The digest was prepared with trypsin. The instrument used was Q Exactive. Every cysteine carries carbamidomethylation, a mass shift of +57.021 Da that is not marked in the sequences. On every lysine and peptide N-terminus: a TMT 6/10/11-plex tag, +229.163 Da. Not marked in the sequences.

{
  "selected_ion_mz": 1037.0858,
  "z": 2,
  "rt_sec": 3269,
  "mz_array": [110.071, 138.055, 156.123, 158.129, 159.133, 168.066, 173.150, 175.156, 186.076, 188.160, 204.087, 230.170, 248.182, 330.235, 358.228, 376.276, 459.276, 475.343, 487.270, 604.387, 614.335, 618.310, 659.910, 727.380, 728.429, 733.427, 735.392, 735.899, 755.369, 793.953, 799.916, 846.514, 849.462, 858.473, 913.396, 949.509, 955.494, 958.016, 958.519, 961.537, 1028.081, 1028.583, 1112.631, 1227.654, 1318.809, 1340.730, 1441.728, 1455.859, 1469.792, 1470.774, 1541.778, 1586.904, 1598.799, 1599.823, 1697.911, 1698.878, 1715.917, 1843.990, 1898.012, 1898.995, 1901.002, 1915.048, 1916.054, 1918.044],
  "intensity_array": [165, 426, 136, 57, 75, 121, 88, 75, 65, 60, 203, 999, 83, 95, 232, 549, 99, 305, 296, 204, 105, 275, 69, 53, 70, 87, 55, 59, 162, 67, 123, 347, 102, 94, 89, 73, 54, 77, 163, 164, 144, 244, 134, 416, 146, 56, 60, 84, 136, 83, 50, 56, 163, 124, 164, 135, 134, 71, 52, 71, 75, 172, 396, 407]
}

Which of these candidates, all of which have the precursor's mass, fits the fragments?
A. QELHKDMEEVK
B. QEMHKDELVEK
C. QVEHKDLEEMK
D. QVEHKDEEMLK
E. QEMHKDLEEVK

Candidate E, QEMHKDLEEVK. A count of matched b and y ions gives 17 for A, 23 for B, 6 for C, 7 for D and 28 for E.

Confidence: firm, 99%
Assignments: y1 376.276, y2 475.343, y3 604.387, y4 733.427, y5 846.514, y6 961.537, y7 1318.809, y7(2+) 659.910, y8 1455.859, y8(2+) 728.429, y9 1586.904, y9(2+) 793.953, y10 1715.917, y10(2+) 858.473, b1 358.228, b2 487.270, b3 618.310, b4 755.369, b5 1112.631, b6 1227.654, b6(2+) 614.335, b7 1340.730, b8 1469.792, b8(2+) 735.392, b9 1598.799, b9(2+) 799.916, b10 1697.911, b10(2+) 849.462, a1 330.235, a2 459.276, a4 727.380, precursor-18(2+) 1028.081, precursor-17(2+) 1028.583, imm(H) 110.071, cleaved tag 230.170, b8(2+) iso1 735.899